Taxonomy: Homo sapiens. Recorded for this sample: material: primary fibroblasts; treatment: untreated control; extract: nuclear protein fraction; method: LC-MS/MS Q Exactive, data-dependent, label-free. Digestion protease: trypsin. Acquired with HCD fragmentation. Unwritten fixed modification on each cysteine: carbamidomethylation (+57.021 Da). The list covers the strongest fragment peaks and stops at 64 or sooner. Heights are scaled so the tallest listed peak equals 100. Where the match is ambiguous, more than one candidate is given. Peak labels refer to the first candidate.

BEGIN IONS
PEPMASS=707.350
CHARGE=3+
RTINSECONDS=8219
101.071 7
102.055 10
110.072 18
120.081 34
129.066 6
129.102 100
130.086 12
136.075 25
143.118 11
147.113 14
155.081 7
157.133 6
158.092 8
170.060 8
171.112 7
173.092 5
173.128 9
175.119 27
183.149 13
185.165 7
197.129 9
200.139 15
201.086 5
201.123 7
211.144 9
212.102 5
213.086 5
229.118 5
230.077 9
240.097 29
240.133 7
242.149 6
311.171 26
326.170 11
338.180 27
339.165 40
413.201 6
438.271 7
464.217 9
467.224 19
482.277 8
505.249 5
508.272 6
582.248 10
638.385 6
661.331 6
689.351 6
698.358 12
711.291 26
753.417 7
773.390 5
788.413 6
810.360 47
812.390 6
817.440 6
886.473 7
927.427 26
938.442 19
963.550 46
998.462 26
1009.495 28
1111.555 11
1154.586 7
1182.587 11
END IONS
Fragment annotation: 101.07 = Imm-Q | 102.06 = Imm-E | 136.08 = Imm-Y | 158.09 = y1-NH3 | 175.12 = y1 | 230.08 = b2 | 338.18 = y2 | 464.22 = b8 2+ | 467.22 = y3 | 505.25 = y8 2+ | 582.25 = y4 | 711.29 = y5 | 810.36 = y6 | 812.39 = b7 | 927.43 = b8 | 938.44 = y7 | 998.46 = b9 | 1009.50 = y8 | 1111.56 = b10 | 1154.59 = a11 | 1182.59 = b11
Match: NDANRLQDAIAKVEDEYR (0.99)
PTMs: none; Molecular formula: C88H142N28O33; Calculated monoisotopic mass: 2119.0294 Da; Matched intensity: 39%; Cleavages seen: 12 of 17; Source protein: Cytospin-A (SPECC1L, Q69YQ0); Location: 635-652; Protein's organism: Homo sapiens; Neutral mass: 2119.028 Da